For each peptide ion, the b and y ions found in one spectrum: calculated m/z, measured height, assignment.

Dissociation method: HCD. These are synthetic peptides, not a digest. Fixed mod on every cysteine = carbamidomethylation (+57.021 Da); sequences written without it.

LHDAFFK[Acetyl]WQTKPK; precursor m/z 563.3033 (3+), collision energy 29
147.113 / 82 <y1>, 244.166 / 663 <y2>, 251.150 / 684 <b2>, 301.187 / 41 <y5^2>
366.177 / 163 <b3>, 372.261 / 143 <y3>, 394.227 / 153 <y6^2>, 437.214 / 174 <b4>
451.232 / 92 <b7^2>, 473.308 / 388 <y4>, 479.279 / 163 <y7^2>, 552.814 / 133 <y8^2>
584.283 / 276 <b5>, 601.367 / 531 <y5>, 608.301 / 20 <b9^2>, 626.348 / 153 <y9^2>
658.825 / 10 <b10^2>, 661.866 / 133 <y10^2>, 719.380 / 1000 <y11^2>, 731.351 / 378 <b6>
787.446 / 898 <y6>, 787.909 / 255 <y12^2>, 901.457 / 459 <b7>, 957.552 / 163 <y7>
1087.536 / 71 <b8>, 1104.620 / 92 <y8>, 1215.595 / 10 <b9>, 1251.688 / 10 <y9>
1316.642 / 20 <b10>

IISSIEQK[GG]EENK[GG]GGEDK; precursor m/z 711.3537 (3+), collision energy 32
147.113 / 210 <y1>, 227.175 / 650 <b2>, 262.140 / 330 <y2>, 314.207 / 90 <b3>
391.182 / 50 <y3>, 448.204 / 260 <y4>, 505.225 / 760 <y5>, 681.318 / 160 <y10^2>
745.348 / 120 <y11^2>, 747.363 / 280 <y6>, 809.869 / 280 <y12^2>, 861.406 / 390 <y7>
866.411 / 220 <y13^2>, 909.927 / 180 <y14^2>, 953.443 / 1000 <y15^2>, 990.449 / 370 <y8>
1009.985 / 150 <y16^2>, 1119.491 / 640 <y9>, 1361.629 / 360 <y10>, 1489.688 / 90 <y11>
1618.730 / 80 <y12>

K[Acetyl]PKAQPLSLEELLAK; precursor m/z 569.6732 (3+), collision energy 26
147.113 / 50 <y1>, 218.150 / 50 <y2>, 268.166 / 30 <b2>, 298.182 / 60 <b5^2>
331.234 / 40 <y3>, 346.708 / 560 <b6^2>, 403.250 / 450 <b7^2>, 408.247 / 50 <y7^2>
444.318 / 50 <y4>, 446.766 / 200 <b8^2>, 451.763 / 20 <y8^2>, 503.308 / 50 <b9^2>
556.832 / 200 <y10^2>, 567.830 / 50 <b10^2>, 573.361 / 100 <y5>, 595.356 / 300 <b5>
632.351 / 50 <b11^2>, 688.893 / 20 <b12^2>, 702.403 / 310 <y6>, 720.427 / 70 <y13^2>
745.435 / 20 <b13^2>, 768.953 / 40 <y14^2>, 805.493 / 120 <b7>, 815.487 / 220 <y7>
892.525 / 70 <b8>, 902.519 / 1000 <y8>, 1015.603 / 60 <y9>, 1112.656 / 40 <y10>

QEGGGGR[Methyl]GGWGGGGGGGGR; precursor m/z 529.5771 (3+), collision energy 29
175.119 / 10 <y1>, 202.106 / 20 <y5^2>, 230.617 / 30 <y6^2>, 258.108 / 50 <b2>
259.128 / 60 <y7^2>, 287.638 / 30 <y8^2>, 289.162 / 20 <y3>, 316.149 / 40 <y9^2>
346.183 / 50 <y4>, 403.205 / 110 <y5>, 460.226 / 130 <y6>, 517.248 / 130 <y7>
574.269 / 150 <y8>, 579.779 / 80 <y14^2>, 608.290 / 110 <y15^2>, 631.291 / 240 <y9>
636.801 / 120 <y16^2>, 665.311 / 1000 <y17^2>, 729.833 / 160 <y18^2>, 817.370 / 20 <y10>

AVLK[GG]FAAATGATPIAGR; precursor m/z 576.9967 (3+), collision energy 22
171.113 / 180 <b2>, 232.140 / 20 <y2>, 257.161 / 330 <y5^2>, 284.197 / 70 <b3>
303.178 / 50 <y3>, 307.685 / 110 <y6^2>, 416.262 / 40 <y4>, 422.238 / 90 <y9^2>
443.761 / 10 <b8^2>, 457.756 / 20 <y10^2>, 494.285 / 40 <b9^2>, 513.314 / 1000 <y5>
522.795 / 60 <b10^2>, 526.335 / 60 <b4>, 558.314 / 110 <b11^2>, 602.328 / 20 <y13^2>
608.838 / 100 <b12^2>, 614.362 / 240 <y6>, 685.399 / 130 <y7>, 723.397 / 90 <y14^2>
742.421 / 310 <y8>, 744.440 / 60 <b6>, 779.939 / 230 <y15^2>, 815.477 / 110 <b7>
843.468 / 150 <y9>, 886.515 / 160 <b8>, 914.505 / 40 <y10>, 985.543 / 20 <y11>
987.562 / 60 <b9>, 1044.584 / 60 <b10>, 1115.621 / 80 <b11>, 1203.648 / 20 <y13>
1216.668 / 60 <b12>

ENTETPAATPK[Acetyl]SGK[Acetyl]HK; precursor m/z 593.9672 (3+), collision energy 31
147.113 / 40 <y1>, 244.093 / 120 <b2>, 284.172 / 60 <y2>, 299.669 / 10 <y5^2>
345.140 / 30 <b3>, 433.248 / 490 <y7^2>, 454.277 / 20 <y3>, 483.772 / 130 <y8^2>
511.299 / 70 <y4>, 519.291 / 70 <y9^2>, 554.809 / 70 <y10^2>, 598.331 / 170 <y5>
603.336 / 1000 <y11^2>, 653.859 / 340 <y12^2>, 718.381 / 30 <y13^2>, 743.321 / 10 <b7>
768.436 / 60 <y6>, 768.904 / 40 <y14^2>, 865.489 / 900 <y7>, 966.537 / 210 <y8>
1037.574 / 150 <y9>, 1108.611 / 80 <y10>, 1205.664 / 60 <y11>

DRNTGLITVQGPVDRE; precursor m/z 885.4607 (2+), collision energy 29
148.060 / 40 <y1>, 272.135 / 60 <b2>, 304.162 / 360 <y2>, 386.178 / 10 <b3>
419.188 / 20 <y3>, 487.226 / 20 <b4>, 615.310 / 20 <y5>, 657.331 / 20 <b6>
672.331 / 70 <y6>, 770.416 / 60 <b7>, 800.390 / 110 <y7>, 811.934 / 180 <b15^2>
827.947 / 1000 <y15^2>, 871.463 / 40 <b8>, 899.458 / 40 <y8>, 970.532 / 70 <b9>
1000.506 / 100 <y9>, 1098.590 / 50 <b10>, 1113.590 / 60 <y10>, 1155.612 / 30 <b11>
1226.674 / 20 <y11>, 1283.695 / 40 <y12>, 1466.760 / 40 <b14>

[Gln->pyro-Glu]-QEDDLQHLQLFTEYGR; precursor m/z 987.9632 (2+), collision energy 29
175.119 / 80 <y1>, 232.140 / 150 <y2>, 241.082 / 30 <b2>, 356.109 / 60 <b3>
395.204 / 320 <y3>, 471.136 / 660 <b4>, 524.246 / 140 <y4>, 584.220 / 310 <b5>
625.294 / 350 <y5>, 632.328 / 640 <y10^2>, 696.357 / 110 <y11^2>, 712.278 / 60 <b6>
752.899 / 250 <y12^2>, 772.362 / 490 <y6>, 810.412 / 250 <y13^2>, 849.337 / 620 <b7>
867.926 / 70 <y14^2>, 885.446 / 490 <y7>, 962.421 / 440 <b8>, 1013.505 / 1000 <y8>
1090.480 / 330 <b9>, 1126.589 / 790 <y9>, 1203.564 / 220 <b10>, 1263.648 / 670 <y10>
1350.632 / 120 <b11>, 1391.707 / 140 <y11>, 1451.680 / 30 <b12>, 1580.723 / 60 <b13>
1743.786 / 20 <b14>

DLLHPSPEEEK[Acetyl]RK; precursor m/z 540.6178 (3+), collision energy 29
229.118 / 160 <b2>, 237.163 / 20 <y3^2>, 301.685 / 30 <y4^2>, 342.202 / 20 <b3>
366.206 / 50 <y5^2>, 473.319 / 30 <y3>, 479.261 / 390 <b4>, 522.770 / 80 <y8^2>
571.296 / 1000 <y9^2>, 602.362 / 40 <y4>, 639.826 / 390 <y10^2>, 663.346 / 40 <b6>
696.367 / 120 <y11^2>, 731.405 / 60 <y5>, 860.447 / 20 <y6>, 889.441 / 40 <b8>
957.500 / 70 <y7>, 1018.484 / 10 <b9>, 1044.532 / 40 <y8>, 1141.585 / 60 <y9>

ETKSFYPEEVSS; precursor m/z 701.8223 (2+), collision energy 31
106.050 / 190 <y1>, 193.082 / 1000 <y2>, 231.098 / 50 <b2>, 292.150 / 90 <y3>
446.225 / 80 <b4>, 556.251 / 180 <b9^2>, 593.293 / 310 <b5>, 647.288 / 500 <y6>
756.356 / 460 <b6>, 810.352 / 90 <y7>, 982.452 / 150 <b8>, 1111.494 / 490 <b9>
1210.563 / 100 <b10>

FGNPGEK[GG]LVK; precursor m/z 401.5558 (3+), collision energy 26
147.113 / 360 <y1>, 205.097 / 160 <b2>, 246.181 / 190 <y2>, 319.140 / 320 <b3>
359.265 / 130 <y3>, 394.237 / 10 <y6^2>, 416.193 / 20 <b4>, 422.701 / 30 <b7^2>
442.764 / 1000 <y7^2>, 473.214 / 90 <b5>, 479.243 / 40 <b8^2>, 499.785 / 130 <y8^2>
528.296 / 90 <y9^2>, 601.403 / 210 <y4>, 602.257 / 40 <b6>, 730.446 / 150 <y5>
787.467 / 90 <y6>, 844.395 / 50 <b7>, 884.520 / 180 <y7>, 957.479 / 40 <b8>

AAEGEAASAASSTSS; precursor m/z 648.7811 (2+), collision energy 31
106.050 / 140 <y1>, 143.081 / 760 <b2>, 193.082 / 1000 <y2>, 272.124 / 480 <b3>
294.130 / 150 <y3>, 329.146 / 390 <b4>, 381.162 / 130 <y4>, 458.188 / 360 <b5>
468.194 / 150 <y5>, 529.225 / 300 <b6>, 600.262 / 300 <b7>, 687.294 / 250 <b8>
697.300 / 120 <y8>, 758.332 / 460 <b9>, 829.369 / 410 <b10>, 916.401 / 120 <b11>

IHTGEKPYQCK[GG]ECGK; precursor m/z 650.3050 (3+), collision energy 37
147.113 / 110 <y1>, 204.134 / 260 <y2>, 251.150 / 1000 <b2>, 352.198 / 90 <b3>
364.165 / 390 <y3>, 493.208 / 180 <y4>, 642.279 / 220 <y9^2>, 706.326 / 210 <y10^2>
735.345 / 210 <y5>, 799.359 / 130 <y12^2>, 849.882 / 340 <y13^2>, 895.376 / 360 <y6>
1023.435 / 180 <y7>, 1186.498 / 90 <y8>, 1283.551 / 740 <y9>

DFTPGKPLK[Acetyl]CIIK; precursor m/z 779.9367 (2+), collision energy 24
147.113 / 60 <y1>, 260.197 / 40 <y2>, 263.103 / 110 <b2>, 364.150 / 100 <b3>
521.328 / 10 <y8^2>, 533.312 / 10 <y4>, 593.800 / 10 <b10^2>, 598.365 / 1000 <y10^2>
648.889 / 260 <y11^2>, 650.342 / 10 <b11^2>, 722.423 / 220 <y12^2>, 913.554 / 390 <y7>
1098.670 / 50 <y9>, 1195.723 / 270 <y10>, 1296.771 / 10 <y11>, 1299.677 / 50 <b11>
1412.761 / 50 <b12>